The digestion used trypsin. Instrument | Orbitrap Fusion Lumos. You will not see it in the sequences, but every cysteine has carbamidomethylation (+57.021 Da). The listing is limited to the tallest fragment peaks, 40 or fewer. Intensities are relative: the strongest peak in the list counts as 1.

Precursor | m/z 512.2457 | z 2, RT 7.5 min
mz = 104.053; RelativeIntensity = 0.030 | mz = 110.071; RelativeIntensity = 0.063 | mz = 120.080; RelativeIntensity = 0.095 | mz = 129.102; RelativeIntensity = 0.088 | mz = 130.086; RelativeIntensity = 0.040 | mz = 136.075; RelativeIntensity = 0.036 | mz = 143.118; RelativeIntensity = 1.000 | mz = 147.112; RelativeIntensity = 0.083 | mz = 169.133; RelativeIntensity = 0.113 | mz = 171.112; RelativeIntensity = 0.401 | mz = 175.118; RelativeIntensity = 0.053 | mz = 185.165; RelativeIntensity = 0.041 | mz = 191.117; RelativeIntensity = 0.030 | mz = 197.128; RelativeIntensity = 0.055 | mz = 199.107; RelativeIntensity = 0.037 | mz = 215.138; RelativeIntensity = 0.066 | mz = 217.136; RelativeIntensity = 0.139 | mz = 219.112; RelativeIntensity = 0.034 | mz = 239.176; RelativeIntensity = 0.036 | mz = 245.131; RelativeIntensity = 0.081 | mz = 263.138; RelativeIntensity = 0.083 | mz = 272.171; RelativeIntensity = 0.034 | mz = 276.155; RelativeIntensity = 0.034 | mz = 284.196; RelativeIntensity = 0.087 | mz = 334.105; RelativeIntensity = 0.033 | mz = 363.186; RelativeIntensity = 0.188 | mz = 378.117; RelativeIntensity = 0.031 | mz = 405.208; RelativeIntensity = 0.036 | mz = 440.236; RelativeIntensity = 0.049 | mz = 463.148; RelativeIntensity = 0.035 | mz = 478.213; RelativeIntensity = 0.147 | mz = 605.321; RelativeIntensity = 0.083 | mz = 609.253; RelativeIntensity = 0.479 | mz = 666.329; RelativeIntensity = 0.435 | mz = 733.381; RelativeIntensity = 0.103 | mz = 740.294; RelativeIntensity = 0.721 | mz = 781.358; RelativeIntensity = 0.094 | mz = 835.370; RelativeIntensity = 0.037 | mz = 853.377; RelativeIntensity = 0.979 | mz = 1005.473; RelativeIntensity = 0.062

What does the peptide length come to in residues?
It has 9 residues.

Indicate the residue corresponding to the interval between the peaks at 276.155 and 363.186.
The separation is 87.031, consistent with serine (S) at residue mass 87.032.

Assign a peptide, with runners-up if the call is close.
AVLMMDSEK, probability 0.99

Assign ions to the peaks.
mz,ion
104.053,imm(M)
129.102,y1-H2O+
130.086,y1-NH3+
143.118,a2+
147.112,y1+
171.112,b2+
217.136,int. LM-CO
245.131,int. LM
276.155,y2+
284.196,b3+
334.105,int. MDS
363.186,y3+
378.117,int. MMD
463.148,int. MDSE
478.213,y4+
609.253,y5+
740.294,y6+
835.370,y7-H2O+
853.377,y7+

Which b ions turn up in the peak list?
b2 and b3.